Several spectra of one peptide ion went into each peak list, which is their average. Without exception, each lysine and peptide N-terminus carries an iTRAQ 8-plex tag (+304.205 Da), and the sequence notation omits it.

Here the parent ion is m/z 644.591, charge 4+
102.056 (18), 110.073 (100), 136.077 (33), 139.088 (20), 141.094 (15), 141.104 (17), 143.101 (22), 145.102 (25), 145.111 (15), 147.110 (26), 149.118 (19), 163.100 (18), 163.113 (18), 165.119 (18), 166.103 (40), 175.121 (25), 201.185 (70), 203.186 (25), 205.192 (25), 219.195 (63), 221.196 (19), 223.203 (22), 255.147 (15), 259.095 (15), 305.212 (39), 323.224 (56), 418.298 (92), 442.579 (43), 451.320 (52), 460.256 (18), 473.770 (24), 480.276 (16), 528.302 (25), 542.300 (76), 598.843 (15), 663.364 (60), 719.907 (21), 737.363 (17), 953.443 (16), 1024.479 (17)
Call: VRQEEHIELIASENYTSPR
Match confidence: confident, 99%
Modified residues: only the fixed ones
Formula: C104[13C]7H179N32[15N]O37
Theoretical neutral mass: 2574.3345 Da
Matched intensity: 43%
Cleavages seen: 10 of 18
Protein match: Serine hydroxymethyltransferase (glyA, P0A825)
Location: 24-42
Order taken from the database: V1-E5, S12-E13, N14-Y15, T16-P18
Assignments: 102.056 imm E, 110.073 imm H, 136.077 imm Y, 175.121 y1, 255.147 y2-NH3, 305.212 intact tag, 442.579 b8+++, 460.256 y4, 473.770 b5++, 480.276 b9+++, 542.300 b6++, 598.843 b7++, 663.364 b8++, 719.907 b9++, 737.363 y6, 953.443 y8, 1024.479 y9

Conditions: Species: Escherichia coli. Fragmentation = HCD.